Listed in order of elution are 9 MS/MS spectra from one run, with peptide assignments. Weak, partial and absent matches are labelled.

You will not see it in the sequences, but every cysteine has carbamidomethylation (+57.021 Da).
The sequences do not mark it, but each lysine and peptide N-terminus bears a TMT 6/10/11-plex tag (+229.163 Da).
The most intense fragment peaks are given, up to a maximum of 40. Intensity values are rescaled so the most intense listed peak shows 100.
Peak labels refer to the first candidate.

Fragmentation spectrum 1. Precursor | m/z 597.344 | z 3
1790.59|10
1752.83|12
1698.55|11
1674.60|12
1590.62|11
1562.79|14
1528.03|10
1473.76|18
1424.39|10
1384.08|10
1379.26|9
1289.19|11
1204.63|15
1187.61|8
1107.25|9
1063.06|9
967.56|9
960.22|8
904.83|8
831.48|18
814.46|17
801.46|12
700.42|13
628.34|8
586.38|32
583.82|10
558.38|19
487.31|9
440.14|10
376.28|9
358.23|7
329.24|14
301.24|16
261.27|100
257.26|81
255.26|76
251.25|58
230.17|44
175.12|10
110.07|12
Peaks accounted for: y(1)+ 175.12 | tag ion 230.17 | a(1)+ 301.24 | b(1)+ 329.24 | b(3)+ 487.31 | a(4)+ 558.38 | b(4)+ 586.38 | b(5)+ 700.42 | b(6)+ 801.46 | y(5)-NH3+ 814.46 | y(5)+ 831.48 | y(9)-NH3+ 1187.61 | y(9)+ 1204.63
Shortlist:
- VTGVNTASPDSKR - 99%
Mods: only the fixed ones
Share of listed intensity explained: 29%
Backbone bonds with an ion: 7 of 12
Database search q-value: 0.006
Neutral mass: 1789.010 Da

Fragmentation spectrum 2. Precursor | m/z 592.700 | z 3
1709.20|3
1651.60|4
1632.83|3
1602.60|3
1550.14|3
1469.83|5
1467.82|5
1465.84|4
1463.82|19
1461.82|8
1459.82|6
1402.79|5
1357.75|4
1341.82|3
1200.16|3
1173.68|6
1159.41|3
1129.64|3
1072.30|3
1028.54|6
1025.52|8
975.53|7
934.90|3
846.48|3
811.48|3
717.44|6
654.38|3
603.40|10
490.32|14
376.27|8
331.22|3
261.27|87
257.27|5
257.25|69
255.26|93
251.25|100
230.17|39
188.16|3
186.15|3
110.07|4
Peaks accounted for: tag ion 230.17 | b(1)+ 331.22 | y(1)+ 376.27 | y(2)+ 490.32 | y(3)+ 603.40 | y(4)+ 717.44 | y(5)+ 846.48 | y(6)+ 975.53 | b(6)+ 1173.68
Shortlist:
- TKLEENLNK - 90%
Mods: only the fixed ones
Share of listed intensity explained: 17%
Backbone bonds with an ion: 7 of 8
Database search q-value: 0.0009
Neutral mass: 1775.078 Da

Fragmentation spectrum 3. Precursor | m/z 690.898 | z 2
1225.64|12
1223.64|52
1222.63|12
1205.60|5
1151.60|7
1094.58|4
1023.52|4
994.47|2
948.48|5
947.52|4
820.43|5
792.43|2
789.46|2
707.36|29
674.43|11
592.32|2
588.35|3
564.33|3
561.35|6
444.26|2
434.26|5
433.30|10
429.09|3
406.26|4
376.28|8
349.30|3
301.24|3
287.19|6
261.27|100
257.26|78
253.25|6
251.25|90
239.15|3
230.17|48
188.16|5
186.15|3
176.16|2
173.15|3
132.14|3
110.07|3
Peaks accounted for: tag ion 230.17 | b(1)+ 287.19 | y(1)+ 376.28 | a(2)+ 406.26 | y(2)+ 433.30 | b(2)+ 434.26 | y(3)+ 561.35 | a(4)+ 564.33 | b(4)+ 592.32 | y(4)+ 674.43 | b(5)+ 707.36 | y(5)+ 789.46 | b(6)+ 820.43 | y(7)+ 947.52 | b(7)+ 948.48 | y(8)+ 1094.58
Shortlist:
- GFGTDLQGK - 99%
Mods: only the fixed ones
Share of listed intensity explained: 27%
Backbone bonds with an ion: 7 of 8
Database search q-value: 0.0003
Neutral mass: 1379.781 Da

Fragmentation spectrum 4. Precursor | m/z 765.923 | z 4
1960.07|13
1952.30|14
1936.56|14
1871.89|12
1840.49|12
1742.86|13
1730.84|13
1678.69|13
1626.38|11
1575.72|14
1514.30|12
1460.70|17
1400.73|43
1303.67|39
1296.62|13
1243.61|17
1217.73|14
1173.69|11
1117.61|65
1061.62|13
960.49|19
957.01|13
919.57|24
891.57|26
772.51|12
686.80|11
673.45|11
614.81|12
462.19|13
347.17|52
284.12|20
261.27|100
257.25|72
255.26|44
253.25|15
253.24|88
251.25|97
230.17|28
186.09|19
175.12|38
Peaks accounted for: y(1)+ 175.12 | internal AGG 186.09 | tag ion 230.17 | internal PAD 284.12 | y(3)+ 347.17 | y(4)+ 462.19 | b(3)+ 772.51 | a(4)+ 891.57 | b(4)+ 919.57 | y(9)+ 1117.61 | b(7)+ 1217.73 | y(11)+ 1303.67 | y(12)+ 1400.73 | y(16)+ 1730.84
Shortlist:
- KGQFIGQIDAGSPADAGGLKDGDR - 90%
Mods: only the fixed ones
Share of listed intensity explained: 37%
Backbone bonds with an ion: 10 of 23
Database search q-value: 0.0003
Neutral mass: 3059.663 Da

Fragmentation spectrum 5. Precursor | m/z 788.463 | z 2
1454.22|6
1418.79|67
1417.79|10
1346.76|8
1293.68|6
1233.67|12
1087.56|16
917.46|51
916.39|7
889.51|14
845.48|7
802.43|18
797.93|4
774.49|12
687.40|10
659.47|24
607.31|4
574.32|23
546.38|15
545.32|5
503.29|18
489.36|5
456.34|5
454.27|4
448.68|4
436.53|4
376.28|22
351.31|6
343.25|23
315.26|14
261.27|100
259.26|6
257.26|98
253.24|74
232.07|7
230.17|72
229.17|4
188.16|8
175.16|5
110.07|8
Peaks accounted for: tag ion 230.17 | a(1)+ 315.26 | b(1)+ 343.25 | y(1)+ 376.28 | y(2)+ 489.36 | b(2)+ 503.29 | y(3)+ 546.38 | b(3)+ 574.32 | y(4)+ 659.47 | b(4)+ 687.40 | y(5)+ 774.49 | b(5)+ 802.43 | y(6)+ 889.51 | b(6)+ 917.46 | b(8)+ 1087.56 | y(9)+ 1233.67
Shortlist:
- LCAIDDIGLK - 99%
Mods: only the fixed ones
Share of listed intensity explained: 43%
Backbone bonds with an ion: 9 of 9
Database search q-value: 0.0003
Neutral mass: 1574.911 Da

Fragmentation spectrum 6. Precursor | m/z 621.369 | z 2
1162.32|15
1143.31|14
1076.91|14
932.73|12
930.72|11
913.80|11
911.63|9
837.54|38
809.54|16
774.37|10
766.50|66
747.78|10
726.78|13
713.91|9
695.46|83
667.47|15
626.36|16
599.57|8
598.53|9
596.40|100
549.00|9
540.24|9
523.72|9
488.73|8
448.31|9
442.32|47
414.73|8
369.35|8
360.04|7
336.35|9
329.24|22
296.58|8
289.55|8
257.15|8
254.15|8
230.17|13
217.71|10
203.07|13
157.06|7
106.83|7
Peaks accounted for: internal SD 203.07 | tag ion 230.17 | internal PGV 254.15 | b(1)+ 329.24 | b(2)+ 442.32 | b(4)+ 596.40 | a(5)+ 667.47 | b(5)+ 695.46 | b(6)+ 766.50 | a(7)+ 809.54 | b(7)+ 837.54
Shortlist:
- VLPGVAALSDA - 99%
Mods: only the fixed ones
Share of listed intensity explained: 60%
Backbone bonds with an ion: 6 of 10
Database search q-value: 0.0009
Neutral mass: 1240.723 Da

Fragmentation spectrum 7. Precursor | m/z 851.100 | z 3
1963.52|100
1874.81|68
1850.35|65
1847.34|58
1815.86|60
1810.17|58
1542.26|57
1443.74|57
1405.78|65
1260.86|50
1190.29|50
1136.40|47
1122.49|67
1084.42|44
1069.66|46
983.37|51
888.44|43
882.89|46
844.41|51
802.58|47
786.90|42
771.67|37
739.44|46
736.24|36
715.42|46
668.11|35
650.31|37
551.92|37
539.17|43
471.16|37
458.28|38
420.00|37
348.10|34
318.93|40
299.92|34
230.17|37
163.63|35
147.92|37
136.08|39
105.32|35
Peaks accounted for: imm Y 136.08 | tag ion 230.17 | b(2)+ 458.28 | b(5)+ 739.44 | y(9)+ 1122.49
Shortlist:
- LDAPIVSYPPFPGNECNYLR - 60%
Neutral mass: 2550.278 Da

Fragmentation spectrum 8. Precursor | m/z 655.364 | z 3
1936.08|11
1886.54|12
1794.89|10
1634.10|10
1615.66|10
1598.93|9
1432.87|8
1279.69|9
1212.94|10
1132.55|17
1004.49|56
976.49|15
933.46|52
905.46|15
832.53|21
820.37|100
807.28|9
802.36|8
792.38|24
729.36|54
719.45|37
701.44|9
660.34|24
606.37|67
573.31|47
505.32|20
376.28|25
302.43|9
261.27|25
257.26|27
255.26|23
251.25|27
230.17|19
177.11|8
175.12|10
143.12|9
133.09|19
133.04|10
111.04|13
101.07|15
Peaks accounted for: imm Q 101.07 | imm C(cam) 133.04 | tag ion 230.17 | y(1)+ 376.28 | y(2)+ 505.32 | b(3)+ 573.31 | y(3)+ 606.37 | b(4)+ 660.34 | y(4)-H2O+ 701.44 | y(4)+ 719.45 | a(5)+ 792.38 | b(5)-H2O+ 802.36 | b(5)+ 820.37 | y(5)+ 832.53 | a(6)+ 905.46 | b(6)+ 933.46 | b(7)+ 1004.49 | b(8)+ 1132.55
Shortlist:
- DLDSCLAQLLTEK - 99%
Mods: only the fixed ones
Share of listed intensity explained: 63%
Backbone bonds with an ion: 10 of 12
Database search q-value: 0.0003
Neutral mass: 1963.070 Da

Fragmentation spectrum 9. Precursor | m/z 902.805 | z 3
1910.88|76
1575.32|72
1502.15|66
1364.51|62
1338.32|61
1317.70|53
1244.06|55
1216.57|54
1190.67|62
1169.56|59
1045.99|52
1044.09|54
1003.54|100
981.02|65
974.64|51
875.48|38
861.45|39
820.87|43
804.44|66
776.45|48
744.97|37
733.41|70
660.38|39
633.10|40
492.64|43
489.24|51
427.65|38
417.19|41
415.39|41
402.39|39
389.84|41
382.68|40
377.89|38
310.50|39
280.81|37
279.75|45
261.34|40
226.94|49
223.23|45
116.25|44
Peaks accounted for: y(3)-NH3+ 417.19 | y(5)+ 660.38 | b(5)+ 733.41 | a(6)+ 776.45 | b(6)+ 804.44 | y(7)+ 861.45 | b(7)+ 875.48 | b(8)+ 1003.54
Shortlist:
- IFDAGAAQLGTEEAEINSILCVR - 90%
Mods: only the fixed ones
Share of listed intensity explained: 22%
Backbone bonds with an ion: 6 of 22
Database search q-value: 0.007
Neutral mass: 2705.393 Da

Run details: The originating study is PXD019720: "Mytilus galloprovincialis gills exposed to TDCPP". This one is from Mytilus galloprovincialis. Proteolytic enzyme: trypsin. These spectra were measured on LTQ Orbitrap Elite.